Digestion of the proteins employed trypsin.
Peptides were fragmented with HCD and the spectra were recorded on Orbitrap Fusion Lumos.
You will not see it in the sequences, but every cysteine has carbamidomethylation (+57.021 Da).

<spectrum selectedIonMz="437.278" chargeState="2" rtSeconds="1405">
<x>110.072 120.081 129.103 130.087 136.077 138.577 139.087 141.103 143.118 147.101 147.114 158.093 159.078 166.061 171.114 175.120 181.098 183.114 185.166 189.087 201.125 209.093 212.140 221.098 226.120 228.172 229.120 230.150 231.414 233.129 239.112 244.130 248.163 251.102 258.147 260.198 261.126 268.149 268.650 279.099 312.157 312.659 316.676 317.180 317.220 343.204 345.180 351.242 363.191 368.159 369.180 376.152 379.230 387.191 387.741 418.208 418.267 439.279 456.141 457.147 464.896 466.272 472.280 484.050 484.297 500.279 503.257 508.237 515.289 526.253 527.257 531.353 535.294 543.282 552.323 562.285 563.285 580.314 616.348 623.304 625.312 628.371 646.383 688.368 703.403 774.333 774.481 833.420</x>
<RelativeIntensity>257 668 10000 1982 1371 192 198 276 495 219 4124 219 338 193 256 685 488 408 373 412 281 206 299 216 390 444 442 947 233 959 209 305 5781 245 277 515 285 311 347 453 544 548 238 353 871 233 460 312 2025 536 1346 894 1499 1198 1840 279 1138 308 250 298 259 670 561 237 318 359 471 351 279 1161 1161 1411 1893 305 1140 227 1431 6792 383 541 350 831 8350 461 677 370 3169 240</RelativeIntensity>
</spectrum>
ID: VKDLTGIK
Probability: 0.99
Alternative assignments: none
Modifications: none
Formula: C39H72N10O12
Intensity explained: 44%
Peak assignments: 129.103 [y1-H2O]; 130.087 [y1-NH3]; 147.114 [y1]; 201.125 [y4-NH3^2]; 228.172 [b2]; 260.198 [y2]; 317.220 [y3]; 343.204 [b3]; 379.230 [y7-NH3^2]; 387.191 [int(DLTG)]; 387.741 [y7^2]; 418.267 [y4]; 531.353 [y5]; 628.371 [y6-H2O]; 646.383 [y6]; 774.481 [y7]